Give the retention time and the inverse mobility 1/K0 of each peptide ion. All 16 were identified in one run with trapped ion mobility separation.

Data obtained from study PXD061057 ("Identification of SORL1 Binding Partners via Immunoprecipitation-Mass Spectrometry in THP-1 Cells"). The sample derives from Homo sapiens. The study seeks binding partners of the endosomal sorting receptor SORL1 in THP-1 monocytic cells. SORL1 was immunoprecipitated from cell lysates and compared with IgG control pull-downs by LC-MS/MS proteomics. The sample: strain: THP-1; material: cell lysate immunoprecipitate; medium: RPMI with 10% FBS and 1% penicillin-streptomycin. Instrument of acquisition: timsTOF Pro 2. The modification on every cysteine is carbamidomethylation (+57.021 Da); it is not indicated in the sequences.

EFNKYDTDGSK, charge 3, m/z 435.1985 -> 1/K0 0.754, RT 14.0 min
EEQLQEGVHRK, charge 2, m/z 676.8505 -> 1/K0 0.914, RT 10.4 min
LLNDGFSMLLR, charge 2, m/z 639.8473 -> 1/K0 0.935, RT 61.0 min
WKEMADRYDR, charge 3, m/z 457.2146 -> 1/K0 0.755, RT 19.5 min
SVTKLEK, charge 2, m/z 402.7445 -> 1/K0 0.755, RT 2.3 min
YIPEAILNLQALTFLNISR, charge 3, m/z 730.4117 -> 1/K0 0.966, RT 69.5 min
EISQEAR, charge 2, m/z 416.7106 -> 1/K0 0.757, RT 5.2 min
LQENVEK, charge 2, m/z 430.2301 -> 1/K0 0.781, RT 12.1 min
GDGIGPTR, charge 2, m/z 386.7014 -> 1/K0 0.718, RT 12.6 min
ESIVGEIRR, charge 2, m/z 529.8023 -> 1/K0 0.839, RT 24.6 min
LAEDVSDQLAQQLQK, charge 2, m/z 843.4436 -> 1/K0 1.036, RT 46.0 min
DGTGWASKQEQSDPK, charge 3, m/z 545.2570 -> 1/K0 0.767, RT 17.7 min
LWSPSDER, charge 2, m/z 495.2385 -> 1/K0 0.831, RT 27.9 min
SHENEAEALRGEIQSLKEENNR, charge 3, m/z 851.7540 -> 1/K0 1.034, RT 36.7 min
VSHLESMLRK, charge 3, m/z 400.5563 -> 1/K0 0.711, RT 20.4 min
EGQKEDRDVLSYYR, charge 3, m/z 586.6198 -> 1/K0 0.817, RT 27.1 min